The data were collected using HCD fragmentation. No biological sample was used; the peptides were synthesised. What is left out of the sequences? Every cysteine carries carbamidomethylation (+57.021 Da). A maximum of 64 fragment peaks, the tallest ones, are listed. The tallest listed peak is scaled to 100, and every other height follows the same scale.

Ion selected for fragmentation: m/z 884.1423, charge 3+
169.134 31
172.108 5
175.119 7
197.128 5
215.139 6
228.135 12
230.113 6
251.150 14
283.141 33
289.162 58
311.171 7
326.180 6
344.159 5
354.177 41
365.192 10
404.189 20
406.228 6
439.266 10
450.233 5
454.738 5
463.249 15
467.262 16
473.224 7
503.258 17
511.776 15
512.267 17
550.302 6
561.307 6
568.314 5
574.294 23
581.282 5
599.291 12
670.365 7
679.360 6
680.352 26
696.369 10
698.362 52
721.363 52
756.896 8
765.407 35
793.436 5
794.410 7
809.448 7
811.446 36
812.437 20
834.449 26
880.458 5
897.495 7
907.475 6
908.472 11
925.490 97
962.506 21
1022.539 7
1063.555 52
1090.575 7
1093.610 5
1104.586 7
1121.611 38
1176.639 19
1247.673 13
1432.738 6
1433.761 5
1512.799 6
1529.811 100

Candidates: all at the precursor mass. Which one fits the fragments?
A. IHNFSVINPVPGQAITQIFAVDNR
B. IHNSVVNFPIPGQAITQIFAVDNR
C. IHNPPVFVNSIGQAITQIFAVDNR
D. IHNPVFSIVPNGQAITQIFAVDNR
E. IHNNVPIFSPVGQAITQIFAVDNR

A; IHNFSVINPVPGQAITQIFAVDNR.

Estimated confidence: 0.99
Labelled peaks: 169.134 = PV-CO internal | 175.119 = y(1) | 197.128 = PV internal | 215.139 = IT internal | 228.135 = IN internal | 230.113 = TQ internal | 251.150 = b(2) | 283.141 = PGQ internal | 289.162 = y(2) | 311.171 = NPV internal | 354.177 = PGQA internal | 365.192 = b(3) | 404.189 = y(3) | 406.228 = b(7)^2+ | 454.738 = b(8)-NH3^2+ | 463.249 = b(8)^2+ | 467.262 = PGQAI internal | 503.258 = y(4) | 511.776 = b(9)^2+ | 512.267 = b(4) | 550.302 = PVPGQA internal | 561.307 = b(10)^2+ | 574.294 = y(5) | 581.282 = b(5)-H2O | 599.291 = b(5) | 670.365 = a(6) | 679.360 = y(12)-H2O^2+ | 680.352 = b(6)-H2O | 698.362 = b(6) | 721.363 = y(6) | 756.896 = y(14)-NH3^2+ | 765.407 = y(14)^2+ | 793.436 = b(7)-H2O | 811.446 = b(7) | 834.449 = y(7) | 897.495 = a(8) | 907.475 = b(8)-H2O | 908.472 = b(8)-NH3 | 925.490 = b(8) | 962.506 = y(8) | 1022.539 = b(9) | 1063.555 = y(9) | 1093.610 = a(10) | 1104.586 = b(10)-NH3 | 1121.611 = b(10) | 1176.639 = y(10) | 1247.673 = y(11) | 1529.811 = y(14)